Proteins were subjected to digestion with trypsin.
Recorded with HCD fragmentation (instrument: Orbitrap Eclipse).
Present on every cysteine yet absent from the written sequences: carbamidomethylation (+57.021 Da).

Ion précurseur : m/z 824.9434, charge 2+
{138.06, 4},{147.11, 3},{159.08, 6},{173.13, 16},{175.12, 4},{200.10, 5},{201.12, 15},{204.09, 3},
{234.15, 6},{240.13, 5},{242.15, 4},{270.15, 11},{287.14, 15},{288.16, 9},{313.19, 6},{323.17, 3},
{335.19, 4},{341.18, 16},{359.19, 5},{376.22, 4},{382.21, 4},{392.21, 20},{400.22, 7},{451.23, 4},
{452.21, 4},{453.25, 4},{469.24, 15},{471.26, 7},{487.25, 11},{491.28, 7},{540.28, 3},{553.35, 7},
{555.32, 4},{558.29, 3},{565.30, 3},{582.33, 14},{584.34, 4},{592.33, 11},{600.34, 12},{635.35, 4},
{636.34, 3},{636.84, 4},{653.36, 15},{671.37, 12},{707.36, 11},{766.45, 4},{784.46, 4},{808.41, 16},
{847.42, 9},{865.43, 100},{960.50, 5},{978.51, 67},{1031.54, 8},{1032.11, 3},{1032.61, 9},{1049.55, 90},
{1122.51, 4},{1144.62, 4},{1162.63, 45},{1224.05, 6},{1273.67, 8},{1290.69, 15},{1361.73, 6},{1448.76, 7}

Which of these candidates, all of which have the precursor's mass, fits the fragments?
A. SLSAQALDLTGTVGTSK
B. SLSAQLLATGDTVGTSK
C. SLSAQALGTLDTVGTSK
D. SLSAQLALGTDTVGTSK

D
b and y ions with a match: 17 for A, 19 for B, 18 for C and 22 for D.

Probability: 99%
Fragment matches: 147.11 y1, 234.15 y2, 335.19 y3, 392.21 y4, 491.28 y5, 592.33 y6, 707.36 y7, 808.41 y8, 865.43 y9, 978.51 y10, 1049.55 y11, 1162.63 y12, 1290.69 y13, 1361.73 y14, 1448.76 y15, 201.12 b2, 288.16 b3, 359.19 b4, 487.25 b5, 600.34 b6, 671.37 b7, 784.46 b8, 847.42 y9-18, 960.50 y10-18, 1031.54 y11-18, 1144.62 y12-18, 1273.67 y13-17, 636.84 y13-18^2+, 270.15 b3-18, 341.18 b4-18, 469.24 b5-18, 582.33 b6-18, 653.36 b7-18, 766.45 b8-18, 173.13 a2, 159.08 int SA, 200.10 int AQ, 242.15 int QL, 287.14 int SAQ, 313.19 int AQL, 400.22 int LSAQ